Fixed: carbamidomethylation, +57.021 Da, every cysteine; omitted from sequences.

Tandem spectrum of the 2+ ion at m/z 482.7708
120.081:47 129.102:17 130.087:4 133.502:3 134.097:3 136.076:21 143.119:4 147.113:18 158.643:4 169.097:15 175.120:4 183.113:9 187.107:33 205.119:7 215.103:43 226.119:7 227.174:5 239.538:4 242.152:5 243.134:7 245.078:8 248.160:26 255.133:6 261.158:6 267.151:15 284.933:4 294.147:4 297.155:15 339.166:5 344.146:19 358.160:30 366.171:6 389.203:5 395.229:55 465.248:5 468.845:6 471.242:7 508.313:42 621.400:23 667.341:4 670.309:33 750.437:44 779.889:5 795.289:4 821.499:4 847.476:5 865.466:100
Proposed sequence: VDEIIFTK, very strong, 99%
Modified residues: none | Chemical formula: C45H73N9O14 | Precursor mass error: -0.7 ppm | Explained intensity: 72% | Bonds covered: 7 of 7 | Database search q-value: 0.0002 | Protein match: Mitochondrial inner membrane protein OXA1L (LOC113503518, A0A7E5WLX1) | Residues: 367-374 | Protein's organism: Trichoplusia ni | Observed mass: 963.527 Da | Residues whose order the peaks leave open: none
Fragment annotation:
| m/z | ion |
|---|---|
| 120.081 | F immonium |
| 129.102 | y(1)-H2O |
| 130.087 | y(1)-NH3 |
| 147.113 | y(1) |
| 187.107 | a(2) |
| 215.103 | b(2) |
| 227.174 | internal II |
| 243.134 | internal EI |
| 245.078 | internal DE |
| 248.160 | y(2) |
| 261.158 | internal IF |
| 344.146 | b(3) |
| 358.160 | internal DEI |
| 395.229 | y(3) |
| 471.242 | internal DEII |
| 508.313 | y(4) |
| 621.400 | y(5) |
| 750.437 | y(6) |
| 865.466 | y(7) |

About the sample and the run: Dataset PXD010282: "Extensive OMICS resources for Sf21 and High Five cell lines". Organisms in this study: Spodoptera frugiperda and Trichoplusia ni. Conditions of this sample: strain: High Five; material: cells; extract: tryptic peptides, high pH reversed-phase prefractionated; method: MaxQuant Andromeda peak list, HCD FTMS. Proteolytic enzyme: trypsin. Peaks come from MaxQuant's processed lists, in which most multiply charged fragments are given as 1+.